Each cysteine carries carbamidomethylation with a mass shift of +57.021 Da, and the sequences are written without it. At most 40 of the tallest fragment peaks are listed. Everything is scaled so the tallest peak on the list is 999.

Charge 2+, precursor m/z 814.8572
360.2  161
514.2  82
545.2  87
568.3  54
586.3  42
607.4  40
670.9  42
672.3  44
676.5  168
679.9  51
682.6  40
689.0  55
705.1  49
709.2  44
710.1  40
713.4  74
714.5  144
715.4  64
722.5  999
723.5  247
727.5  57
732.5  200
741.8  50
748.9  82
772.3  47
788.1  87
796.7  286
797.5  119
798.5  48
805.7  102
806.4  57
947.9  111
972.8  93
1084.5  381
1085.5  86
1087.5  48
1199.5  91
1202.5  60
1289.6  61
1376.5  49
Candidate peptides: {"ANPFDPSKTEDSSSF": "almost certain"}
Modifications: none | Molecular formula: C70H101N17O28 | Calculated monoisotopic mass: 1627.7002 Da | Mass error: -0.2 ppm | Intensity explained: 49% | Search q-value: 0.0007 | Organism: Homo sapiens | Order not shown by the fragments: A1-N2, P3-F4, P6-K8, T9-E10
Fragment matches:
722.5	y13++
1084.5	y10+
732.5	b14++
805.7	precursor-H2O++
1199.5	y11+
545.2	b5+
1085.5	y10+ 13C
713.4	y13-H2O++
1289.6	b12+
1202.5	b11+
1376.5	b13+
1087.5	b10+
772.3	y7+

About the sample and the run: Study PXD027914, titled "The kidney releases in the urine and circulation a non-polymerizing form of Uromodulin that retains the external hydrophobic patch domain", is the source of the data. Derived from Homo sapiens. Enzyme: chymotrypsin. How were the ions fragmented? By CID. MS2 resolution: low (0.5 m/z tolerance).